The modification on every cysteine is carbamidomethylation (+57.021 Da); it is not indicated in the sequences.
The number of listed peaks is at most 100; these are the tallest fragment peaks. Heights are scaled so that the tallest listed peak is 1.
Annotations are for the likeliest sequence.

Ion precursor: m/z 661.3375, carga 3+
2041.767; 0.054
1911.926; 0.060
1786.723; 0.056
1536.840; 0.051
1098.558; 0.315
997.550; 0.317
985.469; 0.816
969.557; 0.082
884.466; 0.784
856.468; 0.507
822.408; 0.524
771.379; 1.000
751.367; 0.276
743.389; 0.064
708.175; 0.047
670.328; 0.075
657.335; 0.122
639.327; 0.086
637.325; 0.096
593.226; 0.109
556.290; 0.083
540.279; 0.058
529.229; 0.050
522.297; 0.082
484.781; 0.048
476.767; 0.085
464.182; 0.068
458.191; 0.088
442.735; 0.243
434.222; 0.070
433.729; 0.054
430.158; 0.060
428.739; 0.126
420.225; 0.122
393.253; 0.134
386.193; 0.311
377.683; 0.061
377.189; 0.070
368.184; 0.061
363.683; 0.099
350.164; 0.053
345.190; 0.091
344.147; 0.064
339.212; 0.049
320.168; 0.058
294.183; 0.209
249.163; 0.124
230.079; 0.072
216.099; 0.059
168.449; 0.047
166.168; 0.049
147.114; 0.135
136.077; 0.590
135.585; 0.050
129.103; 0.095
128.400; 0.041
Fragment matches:
129.103 → y1-H2O
136.077 → imm(Y)
147.114 → y1
216.099 → internal-NT
230.079 → internal-ND
294.183 → y2
320.168 → b6-H2O++
344.147 → internal-DEV
345.190 → b3
377.189 → b7-H2O++
377.683 → b7-NH3++
386.193 → b7++
393.253 → y3
430.158 → internal-ANDE
433.729 → b8-H2O++
434.222 → b8-NH3++
442.735 → b8++
458.191 → internal-NDEV
464.182 → internal-YAND
522.297 → y4
540.279 → internal-PNTNI
556.290 → b5
637.325 → y5
639.327 → b6-H2O
657.335 → b6
743.389 → a7
751.367 → y6
771.379 → b7
822.408 → y7
856.468 → a8
884.466 → b8
969.557 → a9
985.469 → y8
997.550 → b9
1098.558 → y9
Candidates:
- TSRPNTNILYANDEVFK (99%)
Modified residues: none; Calculated monoisotopic mass: 1980.9905 Da; Precursor error: +0.1 ppm; Cleavages seen: 13 of 16; Protein's organism: Trichoplusia ni; Order not fixed by the main ion series: T1-R3, P4-N5

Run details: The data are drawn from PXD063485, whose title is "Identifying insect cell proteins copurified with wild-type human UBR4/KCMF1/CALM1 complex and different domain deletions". The sample was sourced from Trichoplusia ni. Recorded for this sample: strain: High Five cells; material: purified recombinant human UBR4/KCMF1/CALM1 complex with copurified insect proteins; extract: HisTrap affinity and size-exclusion purification. The protease used was trypsin. Instrument: Orbitrap Exploris 480, HCD.